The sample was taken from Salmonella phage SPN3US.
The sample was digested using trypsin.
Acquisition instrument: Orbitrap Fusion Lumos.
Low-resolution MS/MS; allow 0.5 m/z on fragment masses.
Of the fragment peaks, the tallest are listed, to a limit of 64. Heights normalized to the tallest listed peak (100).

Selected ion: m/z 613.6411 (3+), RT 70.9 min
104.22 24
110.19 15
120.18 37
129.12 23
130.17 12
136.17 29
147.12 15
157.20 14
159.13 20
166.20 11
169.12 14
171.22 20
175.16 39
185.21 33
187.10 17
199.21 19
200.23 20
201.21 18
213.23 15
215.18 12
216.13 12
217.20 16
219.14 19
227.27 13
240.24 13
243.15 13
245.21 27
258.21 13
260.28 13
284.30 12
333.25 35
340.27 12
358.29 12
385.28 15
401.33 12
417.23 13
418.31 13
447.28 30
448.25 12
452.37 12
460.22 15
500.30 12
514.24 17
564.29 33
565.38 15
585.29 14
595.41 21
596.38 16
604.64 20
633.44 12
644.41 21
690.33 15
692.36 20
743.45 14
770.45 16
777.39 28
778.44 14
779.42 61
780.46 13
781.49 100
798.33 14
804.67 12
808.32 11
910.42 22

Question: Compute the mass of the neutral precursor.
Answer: 1837.901 Da, from (m/z − 1.00728) × 3.

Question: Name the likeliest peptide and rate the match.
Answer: VLNTESATLMSQFNQR
Probability: 0.99
Also possible: n/a

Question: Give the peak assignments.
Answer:
* 779.42 = y6
* 175.16 = y1
* 120.18 = imm. F
* 185.21 = a2
* 564.29 = y4
* 104.22 = imm. M
* 910.42 = y7
* 644.41 = b6
* 692.36 = y5
* 565.38 = y4 M+1
* 213.23 = b2
* 417.23 = y3
* 780.46 = y6 M+1

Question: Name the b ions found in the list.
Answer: b2 and b6.

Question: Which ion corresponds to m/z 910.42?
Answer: m/z 910.42 is assigned as y7, that is, the last 7 residues (MSQFNQR), charge 1+.

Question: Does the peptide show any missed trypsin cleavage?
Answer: Missed cleavages: none.